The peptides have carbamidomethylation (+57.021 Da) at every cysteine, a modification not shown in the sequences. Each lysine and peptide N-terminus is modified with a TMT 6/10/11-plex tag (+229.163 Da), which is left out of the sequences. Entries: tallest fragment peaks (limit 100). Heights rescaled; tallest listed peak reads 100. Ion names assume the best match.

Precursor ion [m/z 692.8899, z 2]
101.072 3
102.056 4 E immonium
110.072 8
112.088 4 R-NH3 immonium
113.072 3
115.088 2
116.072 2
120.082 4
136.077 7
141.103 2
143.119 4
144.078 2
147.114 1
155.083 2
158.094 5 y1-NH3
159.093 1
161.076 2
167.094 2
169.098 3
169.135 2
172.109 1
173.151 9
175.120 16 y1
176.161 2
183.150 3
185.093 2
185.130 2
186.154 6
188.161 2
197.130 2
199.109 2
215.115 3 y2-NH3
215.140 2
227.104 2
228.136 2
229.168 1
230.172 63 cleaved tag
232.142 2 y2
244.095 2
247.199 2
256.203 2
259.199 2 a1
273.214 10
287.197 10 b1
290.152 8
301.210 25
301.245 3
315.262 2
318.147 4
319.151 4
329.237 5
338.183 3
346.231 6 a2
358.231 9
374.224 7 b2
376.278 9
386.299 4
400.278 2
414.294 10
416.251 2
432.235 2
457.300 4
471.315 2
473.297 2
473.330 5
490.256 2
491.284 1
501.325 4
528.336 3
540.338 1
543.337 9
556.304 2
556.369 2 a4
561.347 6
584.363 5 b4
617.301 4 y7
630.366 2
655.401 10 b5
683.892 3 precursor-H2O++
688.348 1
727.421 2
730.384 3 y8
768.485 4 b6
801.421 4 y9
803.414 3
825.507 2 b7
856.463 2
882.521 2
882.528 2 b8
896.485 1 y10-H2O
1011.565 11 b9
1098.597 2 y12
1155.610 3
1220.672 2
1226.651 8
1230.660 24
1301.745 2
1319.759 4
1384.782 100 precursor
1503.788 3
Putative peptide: GSPLALGGEAAGR, 0.99
Modifications: only the fixed ones
Precursor mass error: -1.5 ppm
Share of listed intensity explained: 48%
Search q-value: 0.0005
Observed mass: 1383.765 Da
Stretches of unproven order: P3-L4

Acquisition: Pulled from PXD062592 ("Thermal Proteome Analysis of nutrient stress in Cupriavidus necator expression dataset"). The sample analysed here came from Cupriavidus necator H16. Recorded for this sample: strain: H16; material: cells. The peptides result from digestion with trypsin. Analysis was carried out on Q Exactive. Peaks come from MaxQuant's processed lists, in which most multiply charged fragments are given as 1+.